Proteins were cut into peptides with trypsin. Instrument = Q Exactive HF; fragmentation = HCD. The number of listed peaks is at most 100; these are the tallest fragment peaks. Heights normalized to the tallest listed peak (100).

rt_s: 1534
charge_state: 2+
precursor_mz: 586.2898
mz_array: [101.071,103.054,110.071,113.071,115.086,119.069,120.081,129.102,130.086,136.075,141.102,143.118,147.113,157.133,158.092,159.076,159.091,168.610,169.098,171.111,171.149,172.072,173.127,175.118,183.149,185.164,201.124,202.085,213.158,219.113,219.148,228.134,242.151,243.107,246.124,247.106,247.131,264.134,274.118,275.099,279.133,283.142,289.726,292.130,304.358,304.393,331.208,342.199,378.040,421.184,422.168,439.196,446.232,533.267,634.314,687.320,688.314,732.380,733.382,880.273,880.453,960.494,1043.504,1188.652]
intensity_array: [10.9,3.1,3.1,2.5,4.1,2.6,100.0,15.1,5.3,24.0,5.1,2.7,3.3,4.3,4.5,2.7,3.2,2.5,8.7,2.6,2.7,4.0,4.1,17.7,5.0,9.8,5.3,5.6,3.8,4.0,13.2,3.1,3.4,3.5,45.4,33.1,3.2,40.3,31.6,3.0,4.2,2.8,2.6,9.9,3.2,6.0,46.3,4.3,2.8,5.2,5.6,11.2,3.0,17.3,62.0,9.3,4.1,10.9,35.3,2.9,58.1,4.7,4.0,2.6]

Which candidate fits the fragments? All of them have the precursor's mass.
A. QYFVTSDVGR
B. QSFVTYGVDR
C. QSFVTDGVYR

Answer: A, QYFVTSDVGR. How many b and y ions does each candidate match? 10 for A, 3 for B and 2 for C.

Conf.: near certain
Interpreted peaks: 120.081 = F immonium | 634.314 = y6 | 880.453 = y8 | 331.208 = y3 | 264.134 = a2 | 733.382 = y7 | 274.118 = b2-H2O | 136.075 = Y immonium | 175.118 = y1 | 533.267 = y5 | 439.196 = b3 | 101.071 = a1 | 292.130 = b2 | 422.168 = b3-NH3 | 201.124 = internal-VT | 421.184 = b3-H2O | 158.092 = y1-NH3 | 173.127 = internal-VT-CO | 1043.504 = y9 | 446.232 = y4 | 275.099 = b2-NH3